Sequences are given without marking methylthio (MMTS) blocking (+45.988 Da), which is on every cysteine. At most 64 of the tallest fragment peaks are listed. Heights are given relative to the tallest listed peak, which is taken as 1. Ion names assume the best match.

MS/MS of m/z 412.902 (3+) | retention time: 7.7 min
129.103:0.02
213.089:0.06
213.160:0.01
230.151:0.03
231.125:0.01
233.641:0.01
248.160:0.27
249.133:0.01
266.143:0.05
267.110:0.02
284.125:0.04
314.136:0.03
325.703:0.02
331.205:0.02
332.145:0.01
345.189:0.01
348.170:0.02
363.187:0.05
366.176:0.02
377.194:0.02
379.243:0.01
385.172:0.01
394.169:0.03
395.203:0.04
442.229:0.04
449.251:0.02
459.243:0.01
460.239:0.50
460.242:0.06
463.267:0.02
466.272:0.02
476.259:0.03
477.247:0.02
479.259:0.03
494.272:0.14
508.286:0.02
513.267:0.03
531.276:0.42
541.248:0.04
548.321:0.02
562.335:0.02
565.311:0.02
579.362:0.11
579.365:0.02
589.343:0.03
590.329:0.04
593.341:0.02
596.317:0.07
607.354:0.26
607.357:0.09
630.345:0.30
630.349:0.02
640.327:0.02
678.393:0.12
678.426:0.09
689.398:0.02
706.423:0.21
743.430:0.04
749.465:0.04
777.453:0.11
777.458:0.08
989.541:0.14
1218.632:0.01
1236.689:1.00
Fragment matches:
248.160: y2 +TK
363.187: y3 +D
460.239: y4 +P
531.276: y5 +A
266.143: y5++
630.345: y6 +V
743.430: y7 +L
395.203: b3 +KHE
494.272: b4 +V
607.357: b5 +L
706.423: b6 +V
777.458: b7 +A
989.541: b9 +PD
129.103: y1-H2O
230.151: y2-H2O
442.229: y4-H2O
513.267: y5-H2O
249.133: b2-NH3
377.194: b3-H2O
476.259: b4-H2O
477.247: b4-NH3
589.343: b5-H2O
590.329: b5-NH3
689.398: b6-NH3
466.272: a4
579.362: a5
678.426: a6
749.465: a7
1236.689: prec
213.089: internal-PD
213.160: internal-VL
267.110: internal-HE
284.125: internal-APD
314.136: internal-PDT
348.170: internal-HEV-H2O
366.176: internal-HEV
385.172: internal-APDT
479.259: internal-HEVL
Peptide matches:
#1 KHEVLVAPDTK | almost certain
Mods: none; Calculated monoisotopic mass: 1235.6874 Da; Bonds covered: 7 of 10; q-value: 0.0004; Protein match: Dynein light chain roadblock (Tb10.389.0350, Q388T6); Residues: 85-95; Measured neutral mass: 1235.684 Da; Residues the ladder does not order: K1-E3, T10-K11

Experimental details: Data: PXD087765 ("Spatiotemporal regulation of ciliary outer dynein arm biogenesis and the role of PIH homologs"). The sample comes from Trypanosoma brucei. YFP-IC1 captured on GFP-Trap beads (BioID2 baits on streptavidin beads); on-bead TCEP reduction, MMTS alkylation, overnight trypsin digestion, desalting; LC-MS/MS on TripleTOF 5600. Recorded for this sample: genotype: PIH1D1 RNAi knockdown. Protein digestion was performed with trypsin. Instrument = TripleTOF 5600.